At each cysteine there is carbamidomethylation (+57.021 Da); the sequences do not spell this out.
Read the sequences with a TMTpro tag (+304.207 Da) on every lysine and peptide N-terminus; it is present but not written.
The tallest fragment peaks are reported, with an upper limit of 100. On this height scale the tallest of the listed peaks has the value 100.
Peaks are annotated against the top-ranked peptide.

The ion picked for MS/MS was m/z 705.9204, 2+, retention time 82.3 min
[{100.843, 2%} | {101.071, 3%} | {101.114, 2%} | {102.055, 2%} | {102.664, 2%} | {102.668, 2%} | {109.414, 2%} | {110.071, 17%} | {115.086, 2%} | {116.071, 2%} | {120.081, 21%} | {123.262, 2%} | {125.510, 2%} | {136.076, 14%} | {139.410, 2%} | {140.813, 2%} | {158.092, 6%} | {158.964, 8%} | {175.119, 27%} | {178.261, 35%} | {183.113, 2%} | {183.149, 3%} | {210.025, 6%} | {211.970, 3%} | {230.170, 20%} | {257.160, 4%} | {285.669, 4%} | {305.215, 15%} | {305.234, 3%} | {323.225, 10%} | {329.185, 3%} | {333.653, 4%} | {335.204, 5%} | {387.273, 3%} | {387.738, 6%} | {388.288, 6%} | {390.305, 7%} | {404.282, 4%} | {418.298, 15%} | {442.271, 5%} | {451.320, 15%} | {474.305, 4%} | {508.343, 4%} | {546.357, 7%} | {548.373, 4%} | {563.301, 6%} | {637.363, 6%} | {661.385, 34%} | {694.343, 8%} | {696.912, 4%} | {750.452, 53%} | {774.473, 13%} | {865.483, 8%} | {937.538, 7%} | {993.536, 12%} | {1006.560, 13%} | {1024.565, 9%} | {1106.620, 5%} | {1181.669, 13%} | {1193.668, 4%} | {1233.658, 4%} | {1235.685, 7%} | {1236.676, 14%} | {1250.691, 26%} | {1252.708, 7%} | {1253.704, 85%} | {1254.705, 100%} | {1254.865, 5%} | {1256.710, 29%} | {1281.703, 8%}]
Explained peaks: y1 +R 175.119 | y3 +IV 387.273 | y4 +S 474.305 | y5 +Y 637.363 | y6 +L 750.452 | y7 +D 865.483 | y8 +Q 993.536 | b1 +L 418.298 | b2 +Q 546.357 | b3 +D 661.385 | b4 +L 774.473 | b5 +Y 937.538 | b6 +S 1024.565 | y1-NH3 158.092 | y2-NH3 257.160 | b6-H2O 1006.560 | a1 390.305 | parent-H2O++ 696.912 | immonium Q 101.071 | immonium Y 136.076 | intact tag 305.215
Assignment: LQDLYSIVR
Match probability: 99%
Competing matches: n/a
Mods: only the fixed ones | Calculated monoisotopic mass: 1409.8203 Da | Matched intensity: 33% | Bond coverage: 7 of 8 | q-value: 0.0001 | Species: Mus musculus | Order not fixed by the main ion series: I7-V8

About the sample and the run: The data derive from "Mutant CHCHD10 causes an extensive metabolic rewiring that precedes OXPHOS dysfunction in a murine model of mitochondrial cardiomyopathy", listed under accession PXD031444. Sample: Mus musculus. Experimental condition: material: heart. The proteins were cleaved with trypsin. Instrument and fragmentation method: Orbitrap Fusion Lumos, HCD.